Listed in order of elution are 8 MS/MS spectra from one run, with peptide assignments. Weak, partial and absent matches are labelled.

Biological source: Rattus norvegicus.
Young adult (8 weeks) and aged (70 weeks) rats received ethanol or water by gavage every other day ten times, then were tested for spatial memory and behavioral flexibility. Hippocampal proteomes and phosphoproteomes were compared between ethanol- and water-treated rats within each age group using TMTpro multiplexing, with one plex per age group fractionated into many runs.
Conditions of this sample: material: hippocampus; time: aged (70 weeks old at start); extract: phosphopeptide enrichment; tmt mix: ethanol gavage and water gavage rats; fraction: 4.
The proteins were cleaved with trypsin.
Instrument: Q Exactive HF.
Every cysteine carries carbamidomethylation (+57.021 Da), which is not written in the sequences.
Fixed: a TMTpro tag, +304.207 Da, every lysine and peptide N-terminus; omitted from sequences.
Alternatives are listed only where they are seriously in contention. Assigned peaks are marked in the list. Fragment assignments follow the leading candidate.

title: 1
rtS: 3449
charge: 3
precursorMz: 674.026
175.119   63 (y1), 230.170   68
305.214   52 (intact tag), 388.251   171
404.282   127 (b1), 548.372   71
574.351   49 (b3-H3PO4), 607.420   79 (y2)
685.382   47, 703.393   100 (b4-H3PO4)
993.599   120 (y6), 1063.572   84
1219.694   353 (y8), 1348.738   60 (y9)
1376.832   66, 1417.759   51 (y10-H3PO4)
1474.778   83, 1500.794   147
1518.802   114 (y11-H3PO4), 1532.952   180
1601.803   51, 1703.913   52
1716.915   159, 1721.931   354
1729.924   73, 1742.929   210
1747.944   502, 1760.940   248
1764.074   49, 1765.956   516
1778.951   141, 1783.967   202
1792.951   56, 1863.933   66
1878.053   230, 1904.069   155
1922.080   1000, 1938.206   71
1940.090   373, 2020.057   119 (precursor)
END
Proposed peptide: VTS(+79.97)EPEAVSEKR
Probability correct: 85%
Not ruled out: VT(+79.97)SEPEAVSEKR (prob. 15%)
The doubt is over which residue is modified.

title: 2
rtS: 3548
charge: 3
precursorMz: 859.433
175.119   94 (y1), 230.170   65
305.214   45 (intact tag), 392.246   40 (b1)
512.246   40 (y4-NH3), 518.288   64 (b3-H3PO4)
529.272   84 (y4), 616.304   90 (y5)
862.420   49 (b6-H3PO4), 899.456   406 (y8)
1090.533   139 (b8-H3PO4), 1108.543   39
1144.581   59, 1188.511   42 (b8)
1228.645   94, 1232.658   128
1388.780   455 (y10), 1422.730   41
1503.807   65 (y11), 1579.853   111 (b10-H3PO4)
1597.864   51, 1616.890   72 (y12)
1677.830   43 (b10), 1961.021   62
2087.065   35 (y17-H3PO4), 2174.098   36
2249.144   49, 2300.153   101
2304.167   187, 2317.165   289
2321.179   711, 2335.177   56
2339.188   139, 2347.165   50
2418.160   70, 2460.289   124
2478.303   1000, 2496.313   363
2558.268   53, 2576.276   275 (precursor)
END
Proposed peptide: SGS(+79.97)SQELDGKPSVSPQER
Probability correct: 75%
Not ruled out: SGSS(+79.97)QELDGKPSVSPQER (prob. 15%); S(+79.97)GSSQELDGKPSVSPQER (prob. 5%)
The doubt is over which residue is modified.

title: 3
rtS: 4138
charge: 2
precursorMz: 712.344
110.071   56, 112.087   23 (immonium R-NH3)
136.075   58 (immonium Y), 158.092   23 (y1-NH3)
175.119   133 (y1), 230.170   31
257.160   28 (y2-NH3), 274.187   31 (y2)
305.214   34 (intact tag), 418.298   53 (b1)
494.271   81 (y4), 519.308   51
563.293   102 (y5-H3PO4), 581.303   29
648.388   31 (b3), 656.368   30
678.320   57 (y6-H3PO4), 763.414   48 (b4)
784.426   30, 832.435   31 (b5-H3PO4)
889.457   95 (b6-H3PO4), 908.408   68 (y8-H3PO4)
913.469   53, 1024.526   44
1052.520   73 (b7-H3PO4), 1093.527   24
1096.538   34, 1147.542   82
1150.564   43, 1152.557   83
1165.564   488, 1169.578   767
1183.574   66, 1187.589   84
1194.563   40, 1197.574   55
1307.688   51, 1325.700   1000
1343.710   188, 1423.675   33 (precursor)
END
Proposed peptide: LTEDS(+79.97)GYVR
Probability correct: 99%
Not ruled out: none close

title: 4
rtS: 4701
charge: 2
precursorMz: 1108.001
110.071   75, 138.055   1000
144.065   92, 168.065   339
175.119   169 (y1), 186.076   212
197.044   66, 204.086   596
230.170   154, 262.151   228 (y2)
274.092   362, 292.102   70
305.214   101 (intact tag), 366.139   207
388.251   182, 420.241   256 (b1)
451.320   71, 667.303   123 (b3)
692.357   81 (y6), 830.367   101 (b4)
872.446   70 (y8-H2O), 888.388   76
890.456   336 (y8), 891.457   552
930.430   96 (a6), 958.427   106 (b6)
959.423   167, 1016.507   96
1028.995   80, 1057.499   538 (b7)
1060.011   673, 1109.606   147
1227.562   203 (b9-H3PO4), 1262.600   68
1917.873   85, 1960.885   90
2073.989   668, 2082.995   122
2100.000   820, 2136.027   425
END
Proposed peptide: DCSYGAVTS(+79.97)PTSTLESR
Probability correct: 95%
Not ruled out: none close

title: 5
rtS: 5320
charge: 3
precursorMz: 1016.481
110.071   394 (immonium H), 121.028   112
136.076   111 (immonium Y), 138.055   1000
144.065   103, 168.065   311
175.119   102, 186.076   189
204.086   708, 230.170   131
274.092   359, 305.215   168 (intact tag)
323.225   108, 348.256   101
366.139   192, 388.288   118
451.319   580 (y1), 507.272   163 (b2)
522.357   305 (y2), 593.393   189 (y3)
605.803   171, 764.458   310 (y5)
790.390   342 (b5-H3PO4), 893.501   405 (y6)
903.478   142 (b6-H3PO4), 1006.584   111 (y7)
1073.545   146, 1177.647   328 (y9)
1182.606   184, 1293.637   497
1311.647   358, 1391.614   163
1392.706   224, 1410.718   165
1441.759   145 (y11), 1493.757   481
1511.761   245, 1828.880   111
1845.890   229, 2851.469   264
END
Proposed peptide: SDVS(+79.97)DIS(+79.97)THTVTYGNIEGNAAK
Probability correct: 45%
Not ruled out: SDVS(+79.97)DIST(+79.97)HTVTYGNIEGNAAK (prob. 35%); SDVS(+79.97)DISTHT(+79.97)VTYGNIEGNAAK (prob. 15%)
The doubt is over which residue is modified.

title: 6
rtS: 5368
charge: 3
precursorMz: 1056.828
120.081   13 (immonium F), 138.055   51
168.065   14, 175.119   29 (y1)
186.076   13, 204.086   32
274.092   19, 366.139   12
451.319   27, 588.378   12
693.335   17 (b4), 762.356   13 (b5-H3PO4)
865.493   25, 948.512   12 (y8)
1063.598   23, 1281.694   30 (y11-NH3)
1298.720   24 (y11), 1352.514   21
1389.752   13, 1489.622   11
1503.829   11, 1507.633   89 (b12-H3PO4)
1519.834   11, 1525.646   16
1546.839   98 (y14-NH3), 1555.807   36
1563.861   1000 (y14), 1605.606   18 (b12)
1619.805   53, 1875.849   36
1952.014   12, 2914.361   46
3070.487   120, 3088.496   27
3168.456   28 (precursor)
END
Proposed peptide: GSEDS(+79.97)GEEEVSDPPAPPRPEFTSVIR
Probability correct: 50%
Not ruled out: GSEDSGEEEVS(+79.97)DPPAPPRPEFTSVIR (prob. 10%)
The doubt is over which residue is modified.

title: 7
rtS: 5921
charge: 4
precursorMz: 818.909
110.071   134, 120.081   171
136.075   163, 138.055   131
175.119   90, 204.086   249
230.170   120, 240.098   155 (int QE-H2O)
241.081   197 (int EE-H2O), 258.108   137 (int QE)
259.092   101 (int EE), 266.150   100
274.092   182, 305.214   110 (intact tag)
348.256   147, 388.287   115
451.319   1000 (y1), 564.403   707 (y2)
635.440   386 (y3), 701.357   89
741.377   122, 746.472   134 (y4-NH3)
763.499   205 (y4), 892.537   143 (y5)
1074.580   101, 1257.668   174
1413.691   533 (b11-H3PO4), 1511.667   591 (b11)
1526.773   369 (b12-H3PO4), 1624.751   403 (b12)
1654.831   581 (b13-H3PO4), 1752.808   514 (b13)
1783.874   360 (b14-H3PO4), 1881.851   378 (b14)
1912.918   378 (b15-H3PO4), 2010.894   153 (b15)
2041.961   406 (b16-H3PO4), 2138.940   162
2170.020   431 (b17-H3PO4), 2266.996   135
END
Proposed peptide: RVPS(+79.97)PGSSEDDLQEEEQLEQAIK
Probability correct: 50%
Not ruled out: RVPSPGSS(+79.97)EDDLQEEEQLEQAIK (prob. 25%); RVPSPGS(+79.97)SEDDLQEEEQLEQAIK (prob. 20%)
The doubt is over which residue is modified.

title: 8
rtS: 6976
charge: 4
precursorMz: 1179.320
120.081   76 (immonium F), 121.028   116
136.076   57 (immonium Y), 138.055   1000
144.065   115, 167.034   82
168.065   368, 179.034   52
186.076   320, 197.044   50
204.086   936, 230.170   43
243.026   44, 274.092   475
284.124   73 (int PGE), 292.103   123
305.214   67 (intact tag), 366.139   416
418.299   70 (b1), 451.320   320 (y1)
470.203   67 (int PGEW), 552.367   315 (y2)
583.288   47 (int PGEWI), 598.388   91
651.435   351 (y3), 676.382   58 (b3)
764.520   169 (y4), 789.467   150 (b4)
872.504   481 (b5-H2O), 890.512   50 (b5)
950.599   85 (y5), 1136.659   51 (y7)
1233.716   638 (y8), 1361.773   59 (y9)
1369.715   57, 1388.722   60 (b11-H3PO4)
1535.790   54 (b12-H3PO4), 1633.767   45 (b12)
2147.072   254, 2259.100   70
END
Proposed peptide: LEELTPS(+79.97)SSSAFSSTSAESDMYYGQSLLQPGEWIVTK
Probability correct: 20%
Not ruled out: LEELTPSS(+79.97)SSAFSSTSAESDMYYGQSLLQPGEWIVTK (prob. 15%); LEELTPSSS(+79.97)SAFSSTSAESDMYYGQSLLQPGEWIVTK (prob. 15%); LEELTPSSSS(+79.97)AFSSTSAESDMYYGQSLLQPGEWIVTK (prob. 15%)
The doubt is over which residue is modified.